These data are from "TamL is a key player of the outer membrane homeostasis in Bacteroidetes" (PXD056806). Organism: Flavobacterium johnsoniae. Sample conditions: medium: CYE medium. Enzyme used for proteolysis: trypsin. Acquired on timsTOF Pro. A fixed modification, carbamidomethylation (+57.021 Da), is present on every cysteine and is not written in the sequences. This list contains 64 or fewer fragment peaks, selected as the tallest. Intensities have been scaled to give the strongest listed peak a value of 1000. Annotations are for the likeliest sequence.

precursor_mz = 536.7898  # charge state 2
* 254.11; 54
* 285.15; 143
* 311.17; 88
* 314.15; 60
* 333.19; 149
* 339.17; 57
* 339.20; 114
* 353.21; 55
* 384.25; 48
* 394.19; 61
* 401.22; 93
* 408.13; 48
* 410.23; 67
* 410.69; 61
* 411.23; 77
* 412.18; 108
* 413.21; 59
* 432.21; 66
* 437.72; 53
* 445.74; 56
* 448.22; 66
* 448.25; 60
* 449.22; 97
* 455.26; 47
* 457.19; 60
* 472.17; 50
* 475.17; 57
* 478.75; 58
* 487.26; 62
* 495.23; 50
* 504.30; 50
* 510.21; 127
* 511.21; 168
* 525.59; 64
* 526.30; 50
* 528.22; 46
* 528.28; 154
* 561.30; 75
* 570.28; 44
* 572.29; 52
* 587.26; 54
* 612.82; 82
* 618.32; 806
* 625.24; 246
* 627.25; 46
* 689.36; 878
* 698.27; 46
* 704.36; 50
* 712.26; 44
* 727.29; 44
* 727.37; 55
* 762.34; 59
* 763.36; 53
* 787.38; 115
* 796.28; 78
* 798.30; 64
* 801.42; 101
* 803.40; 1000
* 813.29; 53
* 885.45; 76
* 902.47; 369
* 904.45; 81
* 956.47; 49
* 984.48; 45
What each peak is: 333.19 y3; 448.22 y4; 561.30 y5; 618.32 y6; 689.36 y7; 803.40 y8; 902.47 y9; 487.26 y10++; 455.26 b5; 885.45 y9-NH3; 956.47 y10-NH3; 478.75 y10-NH3++; 528.28 precursor-NH3++; 285.15 int. AVN
Top candidate: VAVNAGIDASR
Probability: 99%
Not ruled out: none found
Molecular formula: C44H77N15O16
Precursor error: -2.1 ppm
Share of listed intensity explained: 53%
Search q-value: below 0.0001
Neutral mass: 1071.565 Da
Residues the ladder does not order: A9-R11